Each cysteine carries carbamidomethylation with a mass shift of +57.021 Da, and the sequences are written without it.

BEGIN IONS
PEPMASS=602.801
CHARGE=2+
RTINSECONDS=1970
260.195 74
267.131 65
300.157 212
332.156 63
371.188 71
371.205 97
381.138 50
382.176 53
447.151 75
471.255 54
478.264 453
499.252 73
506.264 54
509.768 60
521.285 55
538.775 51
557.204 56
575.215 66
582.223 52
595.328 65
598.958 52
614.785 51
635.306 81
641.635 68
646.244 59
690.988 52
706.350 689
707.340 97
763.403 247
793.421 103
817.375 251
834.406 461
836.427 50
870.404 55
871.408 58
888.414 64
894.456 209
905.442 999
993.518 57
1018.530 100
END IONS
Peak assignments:
y2+	260.195
b3+	300.157
b4+	371.188
a5+	471.255
b5+	499.252
y4+	506.264
y9++	509.768
y5+	635.306
y6+	706.350
y7-NH3+	817.375
y7+	834.406
y8-NH3+	888.414
y8+	905.442
y9+	1018.530
Call: DAIAQAEMDLK [near certain]
Modified residues: none; Calculated mass: 1203.5805 Da; Matched intensity: 58%; Bond coverage: 7 of 10; Stretches of unproven order: D1-A2, M8-D9, L10-K11

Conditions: Organisms in this study: Homo sapiens and Sus scrofa domesticus. Enzyme used for proteolysis: trypsin. The experiment used Bruker Daltonics timsTOF series as its mass spectrometer.